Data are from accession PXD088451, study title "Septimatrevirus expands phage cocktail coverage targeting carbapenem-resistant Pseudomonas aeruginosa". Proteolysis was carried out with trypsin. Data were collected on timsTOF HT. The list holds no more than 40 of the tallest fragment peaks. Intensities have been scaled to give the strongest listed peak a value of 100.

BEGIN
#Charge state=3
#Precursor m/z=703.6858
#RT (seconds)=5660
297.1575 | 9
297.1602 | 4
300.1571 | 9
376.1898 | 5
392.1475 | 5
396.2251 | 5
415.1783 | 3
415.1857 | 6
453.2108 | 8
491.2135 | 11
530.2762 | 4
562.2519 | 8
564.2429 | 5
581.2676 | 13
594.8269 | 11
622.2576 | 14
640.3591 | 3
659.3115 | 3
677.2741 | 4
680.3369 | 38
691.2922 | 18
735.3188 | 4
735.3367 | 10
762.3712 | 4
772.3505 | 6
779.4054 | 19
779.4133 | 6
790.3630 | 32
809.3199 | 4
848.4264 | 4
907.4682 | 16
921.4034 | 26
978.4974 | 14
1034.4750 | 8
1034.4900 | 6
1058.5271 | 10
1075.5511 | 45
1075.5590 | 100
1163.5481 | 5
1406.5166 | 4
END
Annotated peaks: internal-PAQ = 297.1575 | b3 = 300.1571 | internal-LDF = 376.1898 | internal-DFE = 392.1475 | internal-PAQV = 396.2251 | b4 = 415.1857 | y3 = 453.2108 | internal-DFEV = 491.2135 | b5 = 562.2519 | y4-NH3 = 564.2429 | y4 = 581.2676 | y10^2 = 594.8269 | y5 = 680.3369 | b6 = 691.2922 | y6-NH3 = 762.3712 | b7-H2O = 772.3505 | y6 = 779.4054 | b7 = 790.3630 | y7 = 907.4682 | b8 = 921.4034 | y8 = 978.4974 | b9 = 1034.4900 | y9-NH3 = 1058.5271 | y9 = 1075.5511
First choice: DALDFEVMIPAQVVQYDR, high
Formula: C94H145N23O30S
Bond coverage: 13 of 17
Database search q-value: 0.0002
Protein match: Baseplate (A0A6M4B767)
Measured neutral mass: 2108.036 Da